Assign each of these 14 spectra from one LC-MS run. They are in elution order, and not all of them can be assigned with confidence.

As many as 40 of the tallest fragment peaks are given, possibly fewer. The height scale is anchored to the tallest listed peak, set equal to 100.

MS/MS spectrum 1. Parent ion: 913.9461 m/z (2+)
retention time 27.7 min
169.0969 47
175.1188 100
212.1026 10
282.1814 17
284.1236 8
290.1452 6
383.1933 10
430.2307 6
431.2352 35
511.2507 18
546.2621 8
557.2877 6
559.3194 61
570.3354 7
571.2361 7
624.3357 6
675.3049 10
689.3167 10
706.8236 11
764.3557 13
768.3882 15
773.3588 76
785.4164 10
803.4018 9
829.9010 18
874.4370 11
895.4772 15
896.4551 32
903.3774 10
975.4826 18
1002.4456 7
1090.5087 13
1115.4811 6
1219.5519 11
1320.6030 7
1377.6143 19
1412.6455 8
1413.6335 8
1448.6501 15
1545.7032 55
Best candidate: PALPAGTEDTAKEDAANR (secure, 99%)
Peak identities: y1 (175.1188), y15²⁺ (773.3588), y15 (1545.7032), b2 (169.0969), y4 (431.2352), y13 (1377.6143), y9 (975.4826), y16²⁺ (829.9010), b3 (282.1814), y14 (1448.6501), y15-H2O²⁺ (764.3557), y10 (1090.5087), y8 (874.4370), y11 (1219.5519), y13²⁺ (689.3167), y6 (675.3049), y7 (803.4018), y5 (546.2621), int PAGTED (571.2361), y12 (1320.6030), int TAKE (430.2307)

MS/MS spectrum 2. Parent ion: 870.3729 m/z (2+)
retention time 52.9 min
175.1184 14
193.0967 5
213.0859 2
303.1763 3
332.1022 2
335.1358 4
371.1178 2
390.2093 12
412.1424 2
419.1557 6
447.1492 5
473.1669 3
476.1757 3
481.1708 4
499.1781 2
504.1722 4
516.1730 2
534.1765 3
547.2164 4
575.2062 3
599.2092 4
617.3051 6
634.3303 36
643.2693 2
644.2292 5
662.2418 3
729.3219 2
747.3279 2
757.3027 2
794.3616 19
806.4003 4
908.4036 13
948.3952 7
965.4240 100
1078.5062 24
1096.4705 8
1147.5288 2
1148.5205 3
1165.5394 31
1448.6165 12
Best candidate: AGYD[Dehydrated]GESIGNC[Carbamidomethyl]PFSQR (uncertain, 60%); else AGYDGE[Dehydrated]SIGNC[Carbamidomethyl]PFSQR (outside chance, 25%)
Peak identities for the leading candidate: y8 (965.4240), y5 (634.3303), y10 (1165.5394), y9 (1078.5062), y6 (794.3616), y1 (175.1184), y7 (908.4036), y3 (390.2093), y13 (1448.6165), y8-NH3 (948.3952), y5-NH3 (617.3051), b7-H2O (644.2292), int YD[Dehydrated]GE (447.1492), a6 (547.2164), y10-NH3 (1148.5205), y2 (303.1763), b7 (662.2418), b6 (575.2062), int D[Dehydrated]GES (371.1178), y10-H2O (1147.5288), int GNC[Carbamidomethyl] (332.1022)

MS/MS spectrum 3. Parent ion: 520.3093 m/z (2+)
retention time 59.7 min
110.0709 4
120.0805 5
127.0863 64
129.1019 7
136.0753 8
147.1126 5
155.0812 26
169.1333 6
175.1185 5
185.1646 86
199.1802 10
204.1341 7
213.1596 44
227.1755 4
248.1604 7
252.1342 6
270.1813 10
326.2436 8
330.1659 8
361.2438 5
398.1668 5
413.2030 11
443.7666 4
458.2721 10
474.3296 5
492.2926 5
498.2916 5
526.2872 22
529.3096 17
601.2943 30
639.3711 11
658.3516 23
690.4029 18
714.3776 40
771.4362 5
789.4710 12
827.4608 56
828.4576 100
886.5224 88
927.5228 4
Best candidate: VIILGD[Dehydrated]SGVGK (favoured, 70%); else VIILGDS[Dehydrated]GVGK (outside chance, 15%)
Peak identities for the leading candidate: a2 (185.1646), y9 (827.4608), b2 (213.1596), y8 (714.3776), y7 (601.2943), b3 (326.2436), y1-H2O (129.1019), y2 (204.1341), y1 (147.1126)

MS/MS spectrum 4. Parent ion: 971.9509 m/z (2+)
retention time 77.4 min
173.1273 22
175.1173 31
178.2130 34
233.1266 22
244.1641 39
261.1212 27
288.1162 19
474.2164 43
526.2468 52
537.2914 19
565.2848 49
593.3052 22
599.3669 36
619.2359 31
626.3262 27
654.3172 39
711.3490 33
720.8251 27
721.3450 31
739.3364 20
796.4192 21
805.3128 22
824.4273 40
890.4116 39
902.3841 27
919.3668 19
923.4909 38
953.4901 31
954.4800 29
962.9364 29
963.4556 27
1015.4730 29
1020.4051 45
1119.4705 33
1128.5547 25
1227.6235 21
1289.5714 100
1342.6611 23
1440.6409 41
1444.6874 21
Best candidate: YPIEHGIITNWD[Dehydrated]DMEK (outside chance, 20%); else YPIEHGIITNWDD[Dehydrated]MEK (outside chance, 15%)
Peak identities for the leading candidate: y8 (1020.4051), y12 (1440.6409), y15²⁺ (890.4116), b11-NH3²⁺ (654.3172), b8 (923.4909), b12²⁺ (711.3490), y5 (619.2359), prec-H2O²⁺ (962.9364), y12²⁺ (720.8251), b2 (261.1212), y6 (805.3128), a2 (233.1266), y7 (919.3668)

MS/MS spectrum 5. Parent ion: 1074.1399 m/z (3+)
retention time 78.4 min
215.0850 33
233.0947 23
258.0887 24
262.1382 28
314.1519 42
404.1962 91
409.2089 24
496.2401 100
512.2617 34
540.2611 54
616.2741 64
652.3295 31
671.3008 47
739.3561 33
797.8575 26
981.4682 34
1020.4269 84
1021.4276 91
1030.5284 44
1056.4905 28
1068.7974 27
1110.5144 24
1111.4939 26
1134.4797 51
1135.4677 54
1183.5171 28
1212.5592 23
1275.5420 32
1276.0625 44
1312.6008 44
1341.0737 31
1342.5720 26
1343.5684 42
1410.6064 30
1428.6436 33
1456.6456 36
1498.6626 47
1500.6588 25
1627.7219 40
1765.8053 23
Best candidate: MTVAHMWFD[Dehydrated]NQIHEADTTENQSGVSFDK (favoured, 80%)
Peak identities: y4 (496.2401), b5 (540.2611), b6 (671.3008), y14 (1498.6626), y12 (1312.6008), b3-H2O (314.1519), b11 (1343.5684), y15 (1627.7219), b12 (1456.6456), y9 (981.4682), a5 (512.2617), b2-H2O (215.0850), y7 (739.3561), y22²⁺ (1275.5420), y23²⁺ (1341.0737), y6 (652.3295), y13-NH3 (1410.6064), y2 (262.1382), y3 (409.2089), y10 (1110.5144), b2 (233.0947)

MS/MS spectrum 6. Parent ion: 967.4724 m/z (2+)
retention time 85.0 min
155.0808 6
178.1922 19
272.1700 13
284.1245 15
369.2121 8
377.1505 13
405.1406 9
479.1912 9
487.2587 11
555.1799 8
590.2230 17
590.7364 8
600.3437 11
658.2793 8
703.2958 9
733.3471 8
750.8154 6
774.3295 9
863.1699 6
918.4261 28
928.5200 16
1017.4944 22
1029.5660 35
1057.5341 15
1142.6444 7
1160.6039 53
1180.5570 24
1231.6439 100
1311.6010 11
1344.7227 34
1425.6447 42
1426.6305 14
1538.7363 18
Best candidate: YD[Dehydrated]GSGQIAMTTNLLSQPR (favoured, 70%); else YDGS[Dehydrated]GQIAMTTNLLSQPR (outside chance, 15%)
Peak identities for the leading candidate: y11 (1231.6439), y10 (1160.6039), y9 (1029.5660), y12 (1344.7227), b6 (590.2230), y8 (928.5200), y2 (272.1700), y4 (487.2587), y5 (600.3437), b4 (405.1406), b7 (703.2958), b8 (774.3295)

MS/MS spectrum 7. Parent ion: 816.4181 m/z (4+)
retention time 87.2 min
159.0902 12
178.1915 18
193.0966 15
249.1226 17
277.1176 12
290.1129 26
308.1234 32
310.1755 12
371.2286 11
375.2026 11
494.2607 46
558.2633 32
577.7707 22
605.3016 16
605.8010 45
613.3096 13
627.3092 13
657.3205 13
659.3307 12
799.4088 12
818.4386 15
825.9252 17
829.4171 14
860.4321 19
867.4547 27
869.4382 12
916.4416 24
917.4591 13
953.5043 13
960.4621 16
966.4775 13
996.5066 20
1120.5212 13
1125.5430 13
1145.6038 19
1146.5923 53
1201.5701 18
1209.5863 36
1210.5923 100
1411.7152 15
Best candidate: FEEPRPGFHGVLGINSITGKEEPLYPSYK isolated at M+1 (probable, 90%)
Peak identities: y4 (494.2607), y7 (867.4547), b10²⁺ (577.7707), y8 (996.5066), b16-H2O²⁺ (860.4321), b15²⁺ (825.9252), a2 (249.1226), b8 (960.4621), y12 (1411.7152), y5 (657.3205), y9 (1125.5430), b17-NH3²⁺ (917.4591), b11²⁺ (627.3092), y2 (310.1755), b16²⁺ (869.4382), b2 (277.1176)

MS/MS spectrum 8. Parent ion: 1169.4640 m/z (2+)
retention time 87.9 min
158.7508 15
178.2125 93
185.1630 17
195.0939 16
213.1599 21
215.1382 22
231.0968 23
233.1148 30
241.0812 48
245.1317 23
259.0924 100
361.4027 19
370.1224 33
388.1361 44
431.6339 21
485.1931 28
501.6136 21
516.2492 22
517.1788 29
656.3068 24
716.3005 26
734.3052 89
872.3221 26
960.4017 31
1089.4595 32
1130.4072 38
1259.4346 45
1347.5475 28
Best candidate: MLTESGDPEEEEEEEEELVD (probable, 90%)
Peak identities: b7 (734.3052), int EEE (388.1361), b10 (1089.4595), b9 (960.4017), y2 (233.1148), int EEEE (517.1788), int PEEE (485.1931), b12 (1347.5475), b7-H2O (716.3005), b2 (245.1317)

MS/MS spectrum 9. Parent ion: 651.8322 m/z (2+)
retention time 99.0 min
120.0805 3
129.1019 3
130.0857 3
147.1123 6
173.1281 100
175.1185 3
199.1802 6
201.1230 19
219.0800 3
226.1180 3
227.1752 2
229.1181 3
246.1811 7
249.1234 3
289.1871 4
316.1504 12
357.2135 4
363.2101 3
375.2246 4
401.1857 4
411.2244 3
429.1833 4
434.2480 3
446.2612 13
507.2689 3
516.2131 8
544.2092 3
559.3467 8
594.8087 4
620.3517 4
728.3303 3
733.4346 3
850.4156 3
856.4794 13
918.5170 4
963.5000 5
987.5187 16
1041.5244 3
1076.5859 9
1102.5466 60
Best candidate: SLDMD[Dehydrated]SIIAEVK (favoured, 75%); else SLDMDS[Dehydrated]IIAEVK (outside chance, 10%)
Peak identities for the leading candidate: a2 (173.1281), y10 (1102.5466), b2 (201.1230), y9 (987.5187), y8 (856.4794), y4 (446.2612), b3 (316.1504), a5 (516.2131), y5 (559.3467), y2 (246.1811), y1 (147.1123), int II-CO (199.1802), y3 (375.2246), b4-H2O (429.1833), y3-H2O (357.2135), int D[Dehydrated]SII (411.2244), b5 (544.2092), int LD (229.1181), y1-H2O (129.1019), y1-NH3 (130.0857), int II (227.1752)

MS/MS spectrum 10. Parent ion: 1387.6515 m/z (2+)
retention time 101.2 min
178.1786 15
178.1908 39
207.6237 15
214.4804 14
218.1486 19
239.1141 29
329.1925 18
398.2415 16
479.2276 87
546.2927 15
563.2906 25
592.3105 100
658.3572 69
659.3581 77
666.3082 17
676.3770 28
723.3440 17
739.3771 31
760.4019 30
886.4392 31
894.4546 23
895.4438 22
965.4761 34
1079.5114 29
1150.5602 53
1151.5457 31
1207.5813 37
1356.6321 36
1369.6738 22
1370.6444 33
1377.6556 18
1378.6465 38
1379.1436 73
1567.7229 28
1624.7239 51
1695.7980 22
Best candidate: HTGPGILSMANAGPNTN[Ammonia-loss]GSQFFIC[Carbamidomethyl]TAK (outside chance, 30%); else HTGPGILSMANAGPN[Ammonia-loss]TNGSQFFIC[Carbamidomethyl]TAK (outside chance, 25%); else HTGPGILSMANAGPNTNGSQ[Ammonia-loss]FFIC[Carbamidomethyl]TAK (outside chance, 15%)
Peak identities for the leading candidate: y5 (592.3105), y4 (479.2276), prec-NH3²⁺ (1379.1436), b7-H2O (658.3572), b12 (1150.5602), y15 (1624.7239), prec-H2O²⁺ (1378.6465), b13 (1207.5813), y12 (1356.6321), b10 (965.4761), y6 (739.3771), y7 (886.4392), b2 (239.1141), b11 (1079.5114), b7 (676.3770), y14 (1567.7229), b6 (563.2906), b9 (894.4546), y16 (1695.7980), y2 (218.1486)

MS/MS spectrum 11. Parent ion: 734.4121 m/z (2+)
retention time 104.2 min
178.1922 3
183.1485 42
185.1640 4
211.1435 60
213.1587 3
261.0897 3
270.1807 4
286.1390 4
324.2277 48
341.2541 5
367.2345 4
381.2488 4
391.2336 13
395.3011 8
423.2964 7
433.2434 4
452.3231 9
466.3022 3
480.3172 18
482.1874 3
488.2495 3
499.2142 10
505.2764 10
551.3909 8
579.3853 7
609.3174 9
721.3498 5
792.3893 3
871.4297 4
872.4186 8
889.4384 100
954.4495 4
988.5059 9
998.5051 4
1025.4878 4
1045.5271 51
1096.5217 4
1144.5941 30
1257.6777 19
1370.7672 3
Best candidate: PLLVGVPASENPFK (secure, 99%)
Peak identities: y8 (889.4384), b2 (211.1435), y10 (1045.5271), b3 (324.2277), a2 (183.1485), y11 (1144.5941), y12 (1257.6777), b5 (480.3172), y3 (391.2336), y4 (505.2764), int PASEN (499.2142), a5 (452.3231), y9 (988.5059), a6 (551.3909), a4 (395.3011), y8-NH3 (872.4186), b4 (423.2964), b6 (579.3853), y6 (721.3498), int LV-CO (185.1640), int LVG (270.1807), y8-H2O (871.4297), y13 (1370.7672), y4-NH3 (488.2495), y7 (792.3893), int LV (213.1587)

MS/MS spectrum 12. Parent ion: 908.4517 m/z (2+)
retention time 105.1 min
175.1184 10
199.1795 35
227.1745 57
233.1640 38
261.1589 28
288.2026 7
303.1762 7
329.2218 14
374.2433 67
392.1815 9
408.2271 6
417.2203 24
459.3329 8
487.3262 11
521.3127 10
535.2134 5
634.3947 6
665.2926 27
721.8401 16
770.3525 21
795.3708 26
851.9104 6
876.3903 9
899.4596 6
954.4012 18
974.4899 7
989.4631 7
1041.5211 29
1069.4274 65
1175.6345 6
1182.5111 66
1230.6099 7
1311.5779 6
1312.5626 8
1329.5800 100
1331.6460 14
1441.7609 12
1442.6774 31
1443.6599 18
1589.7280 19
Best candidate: ILFIFIDSD[Dehydrated]HTDNQR (favoured, 70%); else ILFIFIDS[Dehydrated]DHTDNQR (outside chance, 15%)
Peak identities for the leading candidate: y11 (1329.5800), b3 (374.2433), y10 (1182.5111), y9 (1069.4274), b2 (227.1745), int LF-CO (233.1640), a2 (199.1795), int LF (261.1589), y11²⁺ (665.2926), y13²⁺ (795.3708), y3 (417.2203), y6 (770.3525), y13 (1589.7280), y8 (954.4012), y12²⁺ (721.8401), b4 (487.3262), int LFIF (521.3127), y1 (175.1184), a4 (459.3329), y11-NH3 (1312.5626), y2 (303.1762), int FIF (408.2271), y11-H2O (1311.5779), b5 (634.3947), y14²⁺ (851.9104), y9²⁺ (535.2134)

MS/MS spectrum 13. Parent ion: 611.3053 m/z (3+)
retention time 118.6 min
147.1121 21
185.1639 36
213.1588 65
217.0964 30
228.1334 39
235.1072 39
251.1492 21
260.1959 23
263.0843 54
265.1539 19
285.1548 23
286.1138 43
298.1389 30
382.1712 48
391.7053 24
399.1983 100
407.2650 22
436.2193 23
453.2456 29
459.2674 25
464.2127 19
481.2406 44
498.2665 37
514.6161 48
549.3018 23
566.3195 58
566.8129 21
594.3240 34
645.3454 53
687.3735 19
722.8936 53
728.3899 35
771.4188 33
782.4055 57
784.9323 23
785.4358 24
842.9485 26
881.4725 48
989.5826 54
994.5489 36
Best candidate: C[Pyro-carbamidomethyl]FPAELHLVHWNAVR (favoured, 75%)
Peak identities: y6 (782.4055), a2 (263.0843), y5 (645.3454), y12²⁺ (722.8936), y7 (881.4725), y13³⁺ (514.6161), y8 (994.5489), y13²⁺ (771.4188), int PAE (298.1389), y4 (459.2674), y6²⁺ (391.7053), int NAV (285.1548), y11²⁺ (687.3735)

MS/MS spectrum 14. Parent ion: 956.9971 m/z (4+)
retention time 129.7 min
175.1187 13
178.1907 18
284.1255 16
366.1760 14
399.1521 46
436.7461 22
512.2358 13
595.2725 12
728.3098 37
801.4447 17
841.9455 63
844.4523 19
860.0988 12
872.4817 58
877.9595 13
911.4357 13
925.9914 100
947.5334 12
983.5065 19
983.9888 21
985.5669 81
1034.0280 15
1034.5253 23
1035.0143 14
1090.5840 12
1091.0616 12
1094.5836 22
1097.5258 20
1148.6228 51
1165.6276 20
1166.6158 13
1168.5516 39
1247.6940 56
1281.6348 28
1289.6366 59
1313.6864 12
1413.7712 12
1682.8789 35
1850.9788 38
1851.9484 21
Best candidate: KGSITSVQAIYVPADDLTDPAPATTFAHLD[Dehydrated]ATTVLSR (outside chance, 20%); else KGSITSVQAIYVPADDLTDPAPATTFAHLDAT[Dehydrated]TVLSR (outside chance, 5%); else KGSITSVQAIYVPADDLTDPAPATTFAHLDATT[Dehydrated]VLSR (outside chance, 5%); else KGSITSVQAIYVPADDLTDPAPATTFAHLDATTVLS[Dehydrated]R (outside chance, 5%)
Peak identities for the leading candidate: y18²⁺ (925.9914), b10 (985.5669), y16²⁺ (841.9455), y25²⁺ (1289.6366), b9 (872.4817), b12 (1247.6940), b11 (1148.6228), int PADD (399.1521), y18 (1850.9788), y16 (1682.8789), y20²⁺ iso1 (1034.5253), y10 (1094.5836), b9²⁺ (436.7461), y11 (1165.6276), y8 (844.4523), y19²⁺ (983.5065), b8 (801.4447), int PAD (284.1255), y20²⁺ (1034.0280), y1 (175.1187), int PADDL (512.2358), y25³⁺ (860.0988), y21²⁺ (1090.5840)

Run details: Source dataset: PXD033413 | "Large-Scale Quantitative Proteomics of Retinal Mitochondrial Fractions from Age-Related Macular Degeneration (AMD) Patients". Sample from Homo sapiens. Recorded for this sample: material: retinal pigment epithelium, organelle-enriched fraction; clinical group: early AMD (Minnesota Grading System stage 2). The digesting enzyme was trypsin. Mass spectrometer: Orbitrap Fusion Lumos.